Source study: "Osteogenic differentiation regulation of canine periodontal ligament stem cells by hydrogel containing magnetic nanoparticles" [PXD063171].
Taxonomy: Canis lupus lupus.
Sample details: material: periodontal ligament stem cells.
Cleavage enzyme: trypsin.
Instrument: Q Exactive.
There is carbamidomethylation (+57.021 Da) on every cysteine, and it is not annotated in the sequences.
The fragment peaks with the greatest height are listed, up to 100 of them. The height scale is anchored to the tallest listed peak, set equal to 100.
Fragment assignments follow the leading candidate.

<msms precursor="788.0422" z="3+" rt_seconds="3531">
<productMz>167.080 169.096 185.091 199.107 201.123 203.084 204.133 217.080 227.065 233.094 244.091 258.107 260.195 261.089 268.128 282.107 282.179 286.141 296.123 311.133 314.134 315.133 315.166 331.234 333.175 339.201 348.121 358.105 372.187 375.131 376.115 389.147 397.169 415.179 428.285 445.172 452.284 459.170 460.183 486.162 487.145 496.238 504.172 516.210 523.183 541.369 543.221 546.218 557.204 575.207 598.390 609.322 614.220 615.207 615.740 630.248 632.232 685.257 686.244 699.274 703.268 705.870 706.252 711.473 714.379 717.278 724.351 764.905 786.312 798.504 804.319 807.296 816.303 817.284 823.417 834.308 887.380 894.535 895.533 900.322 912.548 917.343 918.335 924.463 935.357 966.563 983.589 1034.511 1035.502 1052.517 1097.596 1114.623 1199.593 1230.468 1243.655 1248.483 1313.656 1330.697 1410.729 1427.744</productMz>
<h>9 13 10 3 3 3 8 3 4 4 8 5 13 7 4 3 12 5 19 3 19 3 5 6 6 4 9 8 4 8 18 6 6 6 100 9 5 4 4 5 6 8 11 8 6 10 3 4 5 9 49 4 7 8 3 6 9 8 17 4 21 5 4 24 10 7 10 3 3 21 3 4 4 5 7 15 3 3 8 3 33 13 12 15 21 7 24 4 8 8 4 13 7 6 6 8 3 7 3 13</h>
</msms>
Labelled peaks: 260.20 is y2 | 331.23 is y3 | 428.29 is y4 | 541.37 is y5 | 598.39 is y6 | 711.47 is y7 | 798.50 is y8 | 912.55 is y9 | 983.59 is y10 | 1114.62 is y11 | 1243.66 is y12 | 1330.70 is y13 | 1427.74 is y14 | 714.38 is y14++ | 764.91 is y15++ | 244.09 is b2 | 375.13 is b3 | 504.17 is b4 | 632.23 is b5 | 703.27 is b6 | 834.31 is b7 | 935.36 is b8 | 1248.48 is b11 | 894.54 is y9-H2O | 966.56 is y10-NH3 | 1097.60 is y11-NH3 | 1410.73 is y14-NH3 | 705.87 is y14-NH3++ | 227.07 is b2-NH3 | 358.11 is b3-NH3 | 486.16 is b4-H2O | 487.15 is b4-NH3 | 614.22 is b5-H2O | 615.21 is b5-NH3 | 685.26 is b6-H2O | 686.24 is b6-NH3 | 816.30 is b7-H2O | 817.28 is b7-NH3 | 917.34 is b8-H2O | 918.34 is b8-NH3 | 1230.47 is b11-H2O | 167.08 is internal PS-H2O | 169.10 is internal PA | 185.09 is internal PS | 199.11 is internal TP | 201.12 is internal SL | 203.08 is internal AM | 217.08 is internal SE | 233.09 is internal MT | 258.11 is internal EQ | 261.09 is internal ME | 268.13 is internal TPS-H2O | 282.18 is internal LPA | 286.14 is internal TPS | 296.12 is internal PSE-H2O | 314.13 is internal PSE | 315.17 is internal NSL | 339.20 is internal GLPA | 348.12 is internal SEM | 372.19 is internal NSLG | 376.12 is internal DME | 389.15 is internal MEQ | 415.18 is internal TPSE | 445.17 is internal PSEM | 460.18 is internal MEQA | 516.21 is internal PSEMA | 630.25 is internal PSEMAN
Possible sequences: {"QDMEQAMTPSEMANSLGLPALK": "99%"}
Modifications: none; Theoretical neutral mass: 2361.1015 Da; Precursor mass error: +1.4 ppm; Bonds covered: 19 of 21; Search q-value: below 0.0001; Measured neutral mass: 2361.105 Da